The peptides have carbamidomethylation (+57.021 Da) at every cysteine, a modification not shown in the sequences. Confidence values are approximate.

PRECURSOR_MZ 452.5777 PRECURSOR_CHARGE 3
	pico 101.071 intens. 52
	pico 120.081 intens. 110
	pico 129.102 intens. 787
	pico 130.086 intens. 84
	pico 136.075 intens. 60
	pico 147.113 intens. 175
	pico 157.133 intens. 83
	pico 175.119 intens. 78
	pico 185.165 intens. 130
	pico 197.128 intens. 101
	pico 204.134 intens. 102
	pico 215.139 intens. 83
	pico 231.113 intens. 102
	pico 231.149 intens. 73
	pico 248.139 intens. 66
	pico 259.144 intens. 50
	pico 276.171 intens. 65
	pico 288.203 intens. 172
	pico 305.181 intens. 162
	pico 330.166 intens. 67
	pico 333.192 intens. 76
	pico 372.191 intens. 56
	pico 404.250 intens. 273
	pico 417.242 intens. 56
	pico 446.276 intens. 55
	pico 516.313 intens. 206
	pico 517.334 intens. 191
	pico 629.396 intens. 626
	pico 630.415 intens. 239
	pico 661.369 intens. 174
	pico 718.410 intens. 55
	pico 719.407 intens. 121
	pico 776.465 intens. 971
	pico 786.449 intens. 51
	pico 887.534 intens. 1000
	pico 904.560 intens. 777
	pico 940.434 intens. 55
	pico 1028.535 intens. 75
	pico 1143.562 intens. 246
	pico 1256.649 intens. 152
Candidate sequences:
- VLDLLRPDDN(deam)GK, probability 0.80
- other, probability 0.20
Fragment annotation: y1-H2O 129.102, y1-NH3 130.086, y1 147.113, a2 185.165, y2 204.134, y9 1028.535, y10 1143.562, y11 1256.649

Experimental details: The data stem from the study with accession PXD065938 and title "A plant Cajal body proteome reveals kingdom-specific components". The sample under study is from Nicotiana benthamiana. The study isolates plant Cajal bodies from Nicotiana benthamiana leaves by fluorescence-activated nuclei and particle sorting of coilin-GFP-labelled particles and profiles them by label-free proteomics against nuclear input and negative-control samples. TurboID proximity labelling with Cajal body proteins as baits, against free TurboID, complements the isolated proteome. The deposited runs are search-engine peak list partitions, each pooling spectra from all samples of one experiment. Proteins were proteolysed with trypsin. Multiply charged fragments may be listed at their singly charged m/z, since the data were charge-deconvoluted.